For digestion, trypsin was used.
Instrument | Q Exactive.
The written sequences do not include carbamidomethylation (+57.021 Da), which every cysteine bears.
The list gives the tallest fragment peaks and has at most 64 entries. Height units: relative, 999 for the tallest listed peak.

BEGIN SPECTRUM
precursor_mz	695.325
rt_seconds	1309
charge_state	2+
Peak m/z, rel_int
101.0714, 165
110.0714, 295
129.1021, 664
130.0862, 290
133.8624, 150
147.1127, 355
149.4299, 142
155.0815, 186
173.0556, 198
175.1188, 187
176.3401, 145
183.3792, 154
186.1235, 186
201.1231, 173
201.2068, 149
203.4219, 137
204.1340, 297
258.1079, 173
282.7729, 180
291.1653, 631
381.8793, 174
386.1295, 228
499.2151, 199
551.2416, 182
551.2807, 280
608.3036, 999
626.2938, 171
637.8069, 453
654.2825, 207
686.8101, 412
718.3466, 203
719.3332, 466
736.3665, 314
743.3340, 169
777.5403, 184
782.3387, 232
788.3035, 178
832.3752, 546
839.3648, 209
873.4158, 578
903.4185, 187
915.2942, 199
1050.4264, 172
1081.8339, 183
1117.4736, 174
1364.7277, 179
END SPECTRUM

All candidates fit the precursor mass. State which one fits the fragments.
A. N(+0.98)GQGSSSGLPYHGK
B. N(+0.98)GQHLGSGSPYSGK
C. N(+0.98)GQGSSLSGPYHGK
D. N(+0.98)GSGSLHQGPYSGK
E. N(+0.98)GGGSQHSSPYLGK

Which one? D, N(+0.98)GSGSLHQGPYSGK. Totals of matched b and y ions: 4 for A, 7 for B, 4 for C, 12 for D and 4 for E.

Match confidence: confident
Fragment ions:
y1	147.1127
y2	204.1340
y3	291.1653
y5	551.2807
y6	608.3036
y7	736.3665
y8	873.4158
y13 2+	637.8069
b2	173.0556
b7	654.2825
b8	782.3387
b9	839.3648
y1-H2O	129.1021
y1-NH3	130.0862
y2-H2O	186.1235
y7-H2O	718.3466
y7-NH3	719.3332
b5-H2O	386.1295
b6-H2O	499.2151
p-NH3 2+	686.8101
internal GP	155.0815
internal SL	201.1231
Imm-Q	101.0714
Imm-H	110.0714